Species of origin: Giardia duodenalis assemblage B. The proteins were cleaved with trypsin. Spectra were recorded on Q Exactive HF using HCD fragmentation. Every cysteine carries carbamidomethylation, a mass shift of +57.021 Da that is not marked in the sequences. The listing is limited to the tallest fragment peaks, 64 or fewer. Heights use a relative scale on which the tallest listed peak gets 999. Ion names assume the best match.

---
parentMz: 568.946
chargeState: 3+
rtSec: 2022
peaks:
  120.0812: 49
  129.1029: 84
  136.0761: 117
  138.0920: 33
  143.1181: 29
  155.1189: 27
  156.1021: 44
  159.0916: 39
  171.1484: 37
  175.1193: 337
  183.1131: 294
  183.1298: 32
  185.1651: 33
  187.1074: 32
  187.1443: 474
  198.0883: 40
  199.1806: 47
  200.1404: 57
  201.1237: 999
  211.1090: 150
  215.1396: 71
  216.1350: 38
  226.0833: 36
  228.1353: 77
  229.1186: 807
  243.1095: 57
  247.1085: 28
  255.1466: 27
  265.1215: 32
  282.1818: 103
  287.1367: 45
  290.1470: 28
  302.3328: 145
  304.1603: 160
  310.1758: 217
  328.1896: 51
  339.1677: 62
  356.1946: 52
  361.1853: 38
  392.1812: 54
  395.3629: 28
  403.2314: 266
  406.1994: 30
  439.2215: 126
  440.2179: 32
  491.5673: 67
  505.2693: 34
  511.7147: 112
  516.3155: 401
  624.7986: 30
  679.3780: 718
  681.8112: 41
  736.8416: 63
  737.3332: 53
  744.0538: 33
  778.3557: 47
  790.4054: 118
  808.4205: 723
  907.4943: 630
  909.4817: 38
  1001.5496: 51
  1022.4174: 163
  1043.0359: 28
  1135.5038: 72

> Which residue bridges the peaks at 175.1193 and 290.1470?
The interval measures 115.0277 and matches aspartate (D), residue mass 115.0269.

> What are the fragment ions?
175.1193: y1 +R, 290.1470: y2 +D, 361.1853: y3 +A, 778.3557: y6 +CEK, 1022.4174: y8 +DE, 511.7147: y8²⁺, 1135.5038: y9 +I, 624.7986: y10²⁺ +L, 681.8112: y11²⁺ +N, 215.1396: b2 +TL, 736.8416: y12-H2O²⁺, 737.3332: y12-NH3²⁺, 440.2179: b4-NH3, 909.4817: b8-H2O, 187.1443: a2

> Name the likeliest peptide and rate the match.
TLQNLIDECEKADR
Confidence: 99%
Probably co-isolated: EVVEYLVER, charge 2, m/z 568.30; its peaks: 229.1186: b2, 304.1603: y2, 328.1896: b3, 403.2314: y3, 516.3155: y4, 679.3780: y5, 808.4205: y6, 907.4943: y7